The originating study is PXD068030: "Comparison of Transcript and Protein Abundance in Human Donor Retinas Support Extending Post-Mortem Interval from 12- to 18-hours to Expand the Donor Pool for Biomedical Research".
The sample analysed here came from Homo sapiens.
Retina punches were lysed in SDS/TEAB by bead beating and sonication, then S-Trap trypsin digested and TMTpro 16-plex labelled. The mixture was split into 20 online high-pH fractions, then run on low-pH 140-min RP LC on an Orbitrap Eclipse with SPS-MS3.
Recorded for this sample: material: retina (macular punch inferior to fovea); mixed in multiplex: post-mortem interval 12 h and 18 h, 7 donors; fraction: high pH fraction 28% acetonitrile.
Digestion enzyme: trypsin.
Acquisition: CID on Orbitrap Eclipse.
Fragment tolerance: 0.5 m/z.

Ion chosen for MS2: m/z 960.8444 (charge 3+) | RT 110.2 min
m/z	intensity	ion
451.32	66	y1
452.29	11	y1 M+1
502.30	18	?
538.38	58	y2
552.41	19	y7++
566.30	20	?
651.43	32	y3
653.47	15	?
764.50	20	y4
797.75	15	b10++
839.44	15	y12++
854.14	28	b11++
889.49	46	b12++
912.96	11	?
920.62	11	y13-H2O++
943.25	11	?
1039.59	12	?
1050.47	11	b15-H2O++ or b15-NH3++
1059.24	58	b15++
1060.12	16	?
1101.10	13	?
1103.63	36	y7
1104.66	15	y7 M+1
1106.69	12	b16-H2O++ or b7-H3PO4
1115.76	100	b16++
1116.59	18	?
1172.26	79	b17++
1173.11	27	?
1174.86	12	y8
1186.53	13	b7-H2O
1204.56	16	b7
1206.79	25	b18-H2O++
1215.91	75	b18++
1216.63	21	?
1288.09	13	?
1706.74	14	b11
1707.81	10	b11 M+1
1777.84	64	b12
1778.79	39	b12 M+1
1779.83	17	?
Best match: (+304.21)-TWTLC(+57.02)GT(+79.97)PEYLAPEIILSK(+304.21)
How sure: likely, 65%
Alternative assignments: (+304.21)-TWTLC(+57.02)GTPEY(+79.97)LAPEIILSK(+304.21) (long shot, 15%); (+304.21)-TWT(+79.97)LC(+57.02)GTPEYLAPEIILSK(+304.21) (long shot, 5%)
The fragments leave the site open.
Neutral mass: 2879.511 Da